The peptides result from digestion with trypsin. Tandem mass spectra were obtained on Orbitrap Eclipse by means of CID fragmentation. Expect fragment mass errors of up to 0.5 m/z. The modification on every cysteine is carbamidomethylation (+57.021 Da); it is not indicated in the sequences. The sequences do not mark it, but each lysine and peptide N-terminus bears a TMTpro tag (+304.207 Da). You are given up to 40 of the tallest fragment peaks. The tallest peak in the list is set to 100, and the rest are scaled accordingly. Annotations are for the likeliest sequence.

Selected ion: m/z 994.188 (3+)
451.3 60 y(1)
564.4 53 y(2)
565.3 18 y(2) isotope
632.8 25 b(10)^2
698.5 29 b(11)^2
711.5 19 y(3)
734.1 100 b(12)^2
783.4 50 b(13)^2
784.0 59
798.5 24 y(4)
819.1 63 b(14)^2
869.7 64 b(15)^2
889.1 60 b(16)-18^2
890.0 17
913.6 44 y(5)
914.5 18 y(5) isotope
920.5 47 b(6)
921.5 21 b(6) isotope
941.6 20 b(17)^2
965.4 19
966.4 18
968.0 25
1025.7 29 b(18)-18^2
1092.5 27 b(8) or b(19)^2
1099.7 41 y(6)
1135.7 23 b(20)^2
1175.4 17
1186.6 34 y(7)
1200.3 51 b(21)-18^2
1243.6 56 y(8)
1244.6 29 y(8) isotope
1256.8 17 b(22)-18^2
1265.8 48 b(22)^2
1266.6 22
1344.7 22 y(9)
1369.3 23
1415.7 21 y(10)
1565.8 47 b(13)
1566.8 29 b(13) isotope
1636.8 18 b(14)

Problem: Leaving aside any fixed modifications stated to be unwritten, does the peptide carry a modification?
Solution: Modifications to report: none.

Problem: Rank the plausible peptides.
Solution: VSCLGVTADGMAVATGSWDSFLK [very high, 99%]

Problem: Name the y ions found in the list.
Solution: y1, y2, y3, y4, y5, y6, y7, y8, y9 and y10.

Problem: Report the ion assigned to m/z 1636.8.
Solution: Ion: b(14). m/z: 1636.8. Corresponds to the first 14 residues (VSCLGVTADGMAVA), charge 1+.

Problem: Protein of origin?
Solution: Guanine nucleotide-binding protein G(I)/G(S)/G(T) subunit beta-3 (GNB3, P16520), residues 315 to 337.

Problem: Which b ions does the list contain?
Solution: b6, b10, b11, b12, b13, b14, b15, b17, b20 and b22.